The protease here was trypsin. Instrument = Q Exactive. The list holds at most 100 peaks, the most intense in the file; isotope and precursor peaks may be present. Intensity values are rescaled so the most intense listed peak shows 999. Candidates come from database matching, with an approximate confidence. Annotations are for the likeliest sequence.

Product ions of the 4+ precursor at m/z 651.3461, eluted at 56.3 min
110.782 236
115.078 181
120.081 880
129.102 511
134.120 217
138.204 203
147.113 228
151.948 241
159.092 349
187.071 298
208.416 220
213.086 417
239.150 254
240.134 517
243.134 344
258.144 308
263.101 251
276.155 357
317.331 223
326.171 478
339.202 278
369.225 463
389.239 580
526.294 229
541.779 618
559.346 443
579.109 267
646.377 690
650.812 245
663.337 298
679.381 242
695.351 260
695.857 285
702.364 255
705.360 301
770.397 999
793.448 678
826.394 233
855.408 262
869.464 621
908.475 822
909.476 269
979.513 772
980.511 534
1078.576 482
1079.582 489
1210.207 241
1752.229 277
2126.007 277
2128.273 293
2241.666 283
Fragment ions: 147.11 [y1]; 276.16 [y2]; 389.24 [y3]; 559.35 [y5]; 646.38 [y6]; 793.45 [y7]; 908.48 [y8]; 979.51 [y9]; 1078.58 [y10]; 541.78 [b9(2+)]; 129.10 [y1-H2O]; 258.14 [y2-H2O]; 695.86 [y13-NH3(2+)]; 239.15 [b2-H2O]; 240.13 [b2-NH3]; 120.08 [b2-H2O(2+)]; 679.38 [b6-NH3]; 187.07 [internal-AD]; 243.13 [internal-LE]; 263.10 [internal-DF]; 339.20 [internal-PQI]; 909.48 [y8 isotope]; 980.51 [y9 isotope]; 1079.58 [y10 isotope]
Possible peptides: {"QKPQITEEQLETVVADFSGLLEK": "90%"}
Error: +0.6 ppm
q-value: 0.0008
Measured neutral mass: 2601.355 Da